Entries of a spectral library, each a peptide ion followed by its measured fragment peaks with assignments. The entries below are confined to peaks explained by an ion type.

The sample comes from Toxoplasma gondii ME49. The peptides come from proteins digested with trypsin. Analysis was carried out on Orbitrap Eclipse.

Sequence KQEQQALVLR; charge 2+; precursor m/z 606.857
101.0707 / 53 [imm(Q)]
101.1070 / 34 [a1]
129.1131 / 22 [imm(R)]
175.1190 / 155 [y1]
230.1134 / 21 [int QE-28]
239.1506 / 111 [b2-18]
240.0990 / 28 [int QE-18]
240.1344 / 140 [b2-17]
257.1603 / 63 [b2]
258.1092 / 36 [int QE]
271.1768 / 32 [y2-17]
288.2035 / 96 [y2]
368.1951 / 30 [b3-18]
369.1797 / 19 [b3-17]
386.2051 / 48 [b3]
387.2722 / 93 [y3]
500.3564 / 99 [y4]
514.2601 / 23 [b4]
533.8053 / 185 [y9-18^2]
542.8098 / 30 [y9^2]
571.3932 / 198 [y5]
597.8501 / 53 [precursor-18^2]
598.3439 / 401 [precursor-17^2]
682.4225 / 23 [y6-17]
699.4518 / 257 [y6]
713.3577 / 38 [b6]
810.4870 / 57 [y7-17]
826.4360 / 44 [b7]
827.5099 / 368 [y7]
925.5079 / 65 [b8]
938.5401 / 54 [y8-18]
939.5252 / 38 [y8-17]
956.5518 / 999 [y8]
1038.5846 / 43 [b9]
1067.5835 / 161 [y9-17]
1084.6095 / 688 [y9]
ID confidence: 99%